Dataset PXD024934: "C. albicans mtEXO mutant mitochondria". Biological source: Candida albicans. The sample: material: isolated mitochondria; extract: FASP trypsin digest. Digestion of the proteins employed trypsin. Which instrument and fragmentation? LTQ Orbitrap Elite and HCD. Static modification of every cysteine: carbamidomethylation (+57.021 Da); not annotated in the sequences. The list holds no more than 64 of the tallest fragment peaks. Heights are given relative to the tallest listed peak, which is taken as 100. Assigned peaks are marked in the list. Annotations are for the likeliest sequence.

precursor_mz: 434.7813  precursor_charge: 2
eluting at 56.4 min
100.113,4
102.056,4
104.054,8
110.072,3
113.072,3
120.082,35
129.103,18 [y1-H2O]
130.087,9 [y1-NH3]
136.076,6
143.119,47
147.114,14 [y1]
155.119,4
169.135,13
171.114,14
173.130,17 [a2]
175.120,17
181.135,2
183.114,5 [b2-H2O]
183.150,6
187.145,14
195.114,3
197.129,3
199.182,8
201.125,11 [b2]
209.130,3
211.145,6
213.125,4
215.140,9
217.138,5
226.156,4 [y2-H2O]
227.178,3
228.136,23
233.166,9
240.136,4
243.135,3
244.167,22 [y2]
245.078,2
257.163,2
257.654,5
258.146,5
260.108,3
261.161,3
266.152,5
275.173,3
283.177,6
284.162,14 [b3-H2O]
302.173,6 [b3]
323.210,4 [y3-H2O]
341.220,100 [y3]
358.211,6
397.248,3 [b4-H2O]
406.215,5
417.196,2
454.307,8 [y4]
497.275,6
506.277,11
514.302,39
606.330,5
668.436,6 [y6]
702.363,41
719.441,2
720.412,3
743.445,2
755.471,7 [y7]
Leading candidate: LSTLIPPK [99%]
Chemical formula: C41H73N9O11; Error: +5.9 ppm; Share of listed intensity explained: 37%; From protein: F1F0 ATP synthase subunit f (ATP17, A0A1D8PRM5); Position in protein: 9-16; Taxon: Candida albicans; Measured neutral mass: 867.548 Da; Order not fixed by the main ion series: none